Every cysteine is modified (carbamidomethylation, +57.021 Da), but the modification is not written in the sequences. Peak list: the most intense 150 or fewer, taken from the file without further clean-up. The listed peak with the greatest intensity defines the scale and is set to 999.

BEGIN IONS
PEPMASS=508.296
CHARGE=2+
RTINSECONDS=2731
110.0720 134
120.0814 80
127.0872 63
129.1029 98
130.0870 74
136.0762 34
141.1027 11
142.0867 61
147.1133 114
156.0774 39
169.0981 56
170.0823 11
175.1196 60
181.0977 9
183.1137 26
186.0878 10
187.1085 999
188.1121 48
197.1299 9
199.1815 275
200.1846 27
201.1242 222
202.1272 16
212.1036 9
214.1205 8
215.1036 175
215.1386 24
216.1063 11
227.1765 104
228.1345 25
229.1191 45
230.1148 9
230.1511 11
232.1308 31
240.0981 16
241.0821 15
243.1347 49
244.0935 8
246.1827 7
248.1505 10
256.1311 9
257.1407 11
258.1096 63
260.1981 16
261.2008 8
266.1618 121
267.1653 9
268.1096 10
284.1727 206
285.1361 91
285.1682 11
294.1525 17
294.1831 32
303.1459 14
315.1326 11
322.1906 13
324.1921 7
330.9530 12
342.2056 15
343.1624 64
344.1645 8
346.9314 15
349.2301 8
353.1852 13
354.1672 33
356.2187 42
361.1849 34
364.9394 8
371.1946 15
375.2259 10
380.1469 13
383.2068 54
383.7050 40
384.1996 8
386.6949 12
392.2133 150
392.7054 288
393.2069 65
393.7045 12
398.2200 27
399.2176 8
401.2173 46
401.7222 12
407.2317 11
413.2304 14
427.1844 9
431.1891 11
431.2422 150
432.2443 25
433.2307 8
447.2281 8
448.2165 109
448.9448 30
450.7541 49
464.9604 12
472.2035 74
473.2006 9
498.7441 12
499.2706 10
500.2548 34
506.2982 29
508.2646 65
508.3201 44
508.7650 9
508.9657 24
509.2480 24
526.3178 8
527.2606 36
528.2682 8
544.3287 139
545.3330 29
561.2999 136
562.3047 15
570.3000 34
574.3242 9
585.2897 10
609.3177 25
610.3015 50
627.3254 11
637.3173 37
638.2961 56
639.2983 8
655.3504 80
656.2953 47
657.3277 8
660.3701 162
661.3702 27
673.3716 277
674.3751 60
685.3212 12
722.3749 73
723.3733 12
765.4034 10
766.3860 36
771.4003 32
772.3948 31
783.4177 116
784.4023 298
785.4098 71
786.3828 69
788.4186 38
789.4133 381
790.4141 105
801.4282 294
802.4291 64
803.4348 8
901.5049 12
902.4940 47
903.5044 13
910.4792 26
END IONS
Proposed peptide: LLEVLSGER
P(correct): 0.90
Also possible: DVQEIKRK - 0.05
PTMs: none | Formula: C44H78N12O15 | Monoisotopic mass: 1014.5710 Da | Matched intensity: 19%
Annotated peaks for the first candidate: y1 at 175.1196; y3 at 361.1849; y4 at 448.2165; y5 at 561.2999; y6 at 660.3701; y7 at 789.4133; y8 at 902.4940; b2 at 227.1765; b3 at 356.2187; y4-NH3 at 431.1891; y7-H2O at 771.4003; y7-NH3++ at 386.6949; a2 at 199.1815; a2 iso1 at 200.1846; y5 iso1 at 562.3047; y6 iso1 at 661.3702; y7 iso1 at 790.4141; y8 iso1 at 903.5044

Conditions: The sample analysed here came from Homo sapiens. Fragmentation was done with HCD.